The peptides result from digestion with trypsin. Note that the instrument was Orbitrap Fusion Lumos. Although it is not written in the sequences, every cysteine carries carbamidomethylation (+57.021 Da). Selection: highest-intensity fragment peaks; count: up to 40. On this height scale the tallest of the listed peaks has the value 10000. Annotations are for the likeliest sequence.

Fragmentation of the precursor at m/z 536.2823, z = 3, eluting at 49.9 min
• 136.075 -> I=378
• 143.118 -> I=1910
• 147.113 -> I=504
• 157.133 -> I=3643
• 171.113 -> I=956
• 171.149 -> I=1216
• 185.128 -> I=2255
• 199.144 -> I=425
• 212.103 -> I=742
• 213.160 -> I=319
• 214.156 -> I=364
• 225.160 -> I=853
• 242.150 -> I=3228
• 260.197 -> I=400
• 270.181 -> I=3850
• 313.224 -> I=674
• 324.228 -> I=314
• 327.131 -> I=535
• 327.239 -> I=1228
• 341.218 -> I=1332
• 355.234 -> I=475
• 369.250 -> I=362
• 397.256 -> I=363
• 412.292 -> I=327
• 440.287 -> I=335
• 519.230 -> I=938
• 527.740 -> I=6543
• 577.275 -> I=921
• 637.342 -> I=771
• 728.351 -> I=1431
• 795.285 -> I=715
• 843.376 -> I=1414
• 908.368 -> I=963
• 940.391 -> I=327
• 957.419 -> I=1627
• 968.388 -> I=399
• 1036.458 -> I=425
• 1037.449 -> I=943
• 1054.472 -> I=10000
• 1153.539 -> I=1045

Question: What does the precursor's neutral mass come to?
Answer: 1605.825 Da; that is (m/z − 1.00728) times 3.

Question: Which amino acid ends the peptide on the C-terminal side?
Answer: It is lysine (K).

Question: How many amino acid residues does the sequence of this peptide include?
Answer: Its length is 15 residues.

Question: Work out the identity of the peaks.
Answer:
| m/z | ion |
|---|---|
| 147.113 | y1 +K |
| 260.197 | y2 +L |
| 397.256 | y3 +H |
| 728.351 | y6 +GNC |
| 843.376 | y7 +D |
| 957.419 | y8 +N |
| 1054.472 | y9 +P |
| 527.740 | y9²⁺ |
| 1153.539 | y10 +V |
| 577.275 | y10²⁺ |
| 185.128 | b2 +LA |
| 242.150 | b3 +G |
| 355.234 | b4 +I |
| 940.391 | y8-NH3 |
| 1036.458 | y9-H2O |
| 1037.449 | y9-NH3 |
| 519.230 | y9-NH3²⁺ |
| 157.133 | a2 |
| 214.156 | a3 |
| 327.239 | a4 |
| 143.118 | int. GI-CO |
| 171.113 | int. GI |
| 171.149 | int. VV-CO |
| 199.144 | int. VV |
| 212.103 | int. PN |
| 213.160 | int. IV |
| 270.181 | int. GIV |
| 327.131 | int. PND |
| 341.218 | int. AGIV |
| 369.250 | int. GIVV |

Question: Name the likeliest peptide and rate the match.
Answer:
- LAGIVVPNDGNCHLK: 99%

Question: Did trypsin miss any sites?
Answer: Missed cleavages: none.